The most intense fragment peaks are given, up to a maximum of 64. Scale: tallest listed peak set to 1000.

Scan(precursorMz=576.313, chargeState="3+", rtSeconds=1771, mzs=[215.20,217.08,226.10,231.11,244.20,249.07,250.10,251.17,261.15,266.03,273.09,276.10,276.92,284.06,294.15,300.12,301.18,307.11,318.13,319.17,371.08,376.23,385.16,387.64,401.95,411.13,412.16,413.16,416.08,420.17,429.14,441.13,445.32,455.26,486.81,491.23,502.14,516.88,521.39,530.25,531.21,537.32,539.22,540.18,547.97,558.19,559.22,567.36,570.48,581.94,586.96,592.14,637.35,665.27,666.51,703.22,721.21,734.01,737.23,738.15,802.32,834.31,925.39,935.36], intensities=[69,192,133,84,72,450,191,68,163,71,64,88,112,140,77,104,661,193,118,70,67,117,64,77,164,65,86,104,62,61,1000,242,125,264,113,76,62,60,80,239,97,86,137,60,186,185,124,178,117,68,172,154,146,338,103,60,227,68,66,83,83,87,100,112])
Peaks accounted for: 261.15 is y2, 537.32 is y4, 737.23 is y6, 925.39 is y8, 455.26 is b4, 276.92 is b5²⁺, 665.27 is b6, 802.32 is b7, 401.95 is b7²⁺, 445.32 is b8²⁺, 539.22 is b10²⁺, 734.01 is b13²⁺, 244.20 is y2-NH3, 486.81 is b9-H2O²⁺, 586.96 is b11-H2O²⁺, 570.48 is parent-H2O³⁺
Top hit: ARVQPLHSTSLFENK, firm, 99%
Modified residues: none
Monoisotopic mass: 1725.9162 Da
Matched intensity: 23%
Protein's organism: Bacillus subtilis
Measured neutral mass: 1725.917 Da
Order not shown by the fragments: A1-Q4, F12-E13, N14-K15

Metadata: Species of origin: Bacillus subtilis subsp. subtilis NCIB 3610 = ATCC 6051 = DSM 10. Recorded for this sample: strain: NCIB 3610; material: pellicle biofilm cells; time: 28 h. The peptides come from proteins digested with trypsin. Fragmentation was done with HCD. Low-resolution MS/MS; allow 0.5 m/z on fragment masses.